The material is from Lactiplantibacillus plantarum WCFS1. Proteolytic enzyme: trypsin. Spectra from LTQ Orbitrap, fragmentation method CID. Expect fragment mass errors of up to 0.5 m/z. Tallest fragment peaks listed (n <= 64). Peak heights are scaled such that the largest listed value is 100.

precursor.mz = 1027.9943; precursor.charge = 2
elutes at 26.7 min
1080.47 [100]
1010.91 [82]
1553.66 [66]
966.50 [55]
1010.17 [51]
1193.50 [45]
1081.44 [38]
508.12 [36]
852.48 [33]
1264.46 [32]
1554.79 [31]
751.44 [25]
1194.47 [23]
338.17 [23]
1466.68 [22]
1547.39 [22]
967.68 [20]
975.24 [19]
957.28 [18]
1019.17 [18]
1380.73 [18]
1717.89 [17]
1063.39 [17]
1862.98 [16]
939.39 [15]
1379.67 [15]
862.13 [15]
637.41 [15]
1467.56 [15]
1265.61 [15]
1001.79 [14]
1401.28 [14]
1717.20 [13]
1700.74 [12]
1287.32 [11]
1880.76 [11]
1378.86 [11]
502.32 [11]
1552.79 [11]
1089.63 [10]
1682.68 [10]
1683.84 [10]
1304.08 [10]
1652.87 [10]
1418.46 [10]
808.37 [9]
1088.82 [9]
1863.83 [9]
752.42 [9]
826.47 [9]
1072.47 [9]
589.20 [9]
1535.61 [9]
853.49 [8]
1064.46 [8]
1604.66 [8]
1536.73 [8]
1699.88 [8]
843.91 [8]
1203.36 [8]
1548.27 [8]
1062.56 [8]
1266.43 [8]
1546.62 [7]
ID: STDVVSSN[+0.9840]ALNNTNEGLYR [0.95]
PTMs: deamidation on N8
Elemental formula: C84H135N25O35
Precursor error: +9.1 ppm
Intensity explained: 70%
Protein: Oligopeptide ABC transporter, substrate binding protein (oppA, F9UN51)
Observed mass: 2053.974 Da
Fragment annotation:
| m/z | ion |
|---|---|
| 338.17 | y2 |
| 502.32 | b5 |
| 508.12 | y4 |
| 589.20 | b6 |
| 637.41 | y5 |
| 751.44 | y6 |
| 752.42 | y6 13C |
| 852.48 | y7 |
| 853.49 | y7 13C |
| 862.13 | b9 |
| 957.28 | b10-H2O |
| 966.50 | y8 |
| 967.68 | y8 13C |
| 975.24 | b10 |
| 1019.17 | prec-H2O 2+ |
| 1062.56 | y9-H2O |
| 1063.39 | y9-NH3 |
| 1064.46 | y9-NH3 13C |
| 1072.47 | b11-NH3 |
| 1080.47 | y9 |
| 1081.44 | y9 13C |
| 1089.63 | b11 |
| 1193.50 | y10 |
| 1194.47 | y10 13C |
| 1203.36 | b12 |
| 1264.46 | y11 |
| 1265.61 | y11 13C |
| 1379.67 | y12 |
| 1418.46 | b14 |
| 1466.68 | y13 |
| 1467.56 | y13 13C |
| 1535.61 | y14-H2O |
| 1536.73 | y14-H2O 13C |
| 1553.66 | y14 |
| 1554.79 | y14 13C |
| 1604.66 | b16 |
| 1652.87 | y15 |
| 1699.88 | b17-H2O |
| 1700.74 | b17-NH3 |
| 1717.89 | b17 |
| 1880.76 | b18 |